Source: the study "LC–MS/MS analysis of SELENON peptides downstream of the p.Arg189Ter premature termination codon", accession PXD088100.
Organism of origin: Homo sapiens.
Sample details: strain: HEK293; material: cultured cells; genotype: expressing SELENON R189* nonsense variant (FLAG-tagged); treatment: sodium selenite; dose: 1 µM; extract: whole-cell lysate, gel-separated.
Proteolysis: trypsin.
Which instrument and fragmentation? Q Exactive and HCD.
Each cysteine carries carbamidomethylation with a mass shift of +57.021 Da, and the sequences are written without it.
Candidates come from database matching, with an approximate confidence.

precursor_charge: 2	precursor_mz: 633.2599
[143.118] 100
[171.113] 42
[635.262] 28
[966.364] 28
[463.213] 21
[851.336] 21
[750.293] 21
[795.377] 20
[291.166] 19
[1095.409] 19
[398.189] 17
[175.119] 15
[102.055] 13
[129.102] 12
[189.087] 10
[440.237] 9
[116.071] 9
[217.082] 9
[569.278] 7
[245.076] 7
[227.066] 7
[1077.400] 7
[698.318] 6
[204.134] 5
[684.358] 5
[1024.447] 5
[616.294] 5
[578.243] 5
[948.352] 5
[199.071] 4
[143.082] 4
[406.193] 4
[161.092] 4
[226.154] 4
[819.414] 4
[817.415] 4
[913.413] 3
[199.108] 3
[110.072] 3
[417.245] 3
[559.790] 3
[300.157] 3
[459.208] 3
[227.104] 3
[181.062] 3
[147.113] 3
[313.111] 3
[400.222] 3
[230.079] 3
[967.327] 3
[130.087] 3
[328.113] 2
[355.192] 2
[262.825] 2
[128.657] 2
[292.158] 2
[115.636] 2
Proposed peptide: GLEDTDGDGDSGK (prob. 0.99)
Precursor mass error: -0.2 ppm
Explained intensity: 71%
Organism: Homo sapiens
Measured neutral mass: 1264.505 Da
Peak labels:
[143.118] 100 [a2]
[171.113] 42 [b2]
[635.262] 28 [y7]
[966.364] 28 [y10]
[463.213] 21 [y5]
[851.336] 21 [y9]
[750.293] 21 [y8]
[795.377] 20 [?]
[291.166] 19 [y3]
[1095.409] 19 [y11]
[398.189] 17 [?]
[175.119] 15 [?]
[102.055] 13 [imm E]
[129.102] 12 [y1-H2O]
[189.087] 10 [DT-CO internal]
[440.237] 9 [?]
[116.071] 9 [?]
[217.082] 9 [DT internal]
[569.278] 7 [?]
[245.076] 7 [ED internal]
[227.066] 7 [ED-H2O internal]
[1077.400] 7 [y11-H2O]
[698.318] 6 [?]
[204.134] 5 [y2]
[684.358] 5 [?]
[1024.447] 5 [?]
[616.294] 5 [?]
[578.243] 5 [y6]
[948.352] 5 [y10-H2O]
[199.071] 4 [DT-H2O internal]
[143.082] 4 [?]
[406.193] 4 [y4]
[161.092] 4 [?]
[226.154] 4 [?]
[819.414] 4 [?]
[817.415] 4 [?]
[913.413] 3 [?]
[199.108] 3 [?]
[110.072] 3 [?]
[417.245] 3 [?]
[559.790] 3 [?]
[300.157] 3 [b3]
[459.208] 3 [LEDT internal]
[227.104] 3 [?]
[181.062] 3 [?]
[147.113] 3 [y1]
[313.111] 3 [?]
[400.222] 3 [?]
[230.079] 3 [GDG internal]
[967.327] 3 [?]
[130.087] 3 [y1-NH3]
[328.113] 2 [?]
[355.192] 2 [?]
[262.825] 2 [?]
[128.657] 2 [?]
[292.158] 2 [?]
[115.636] 2 [?]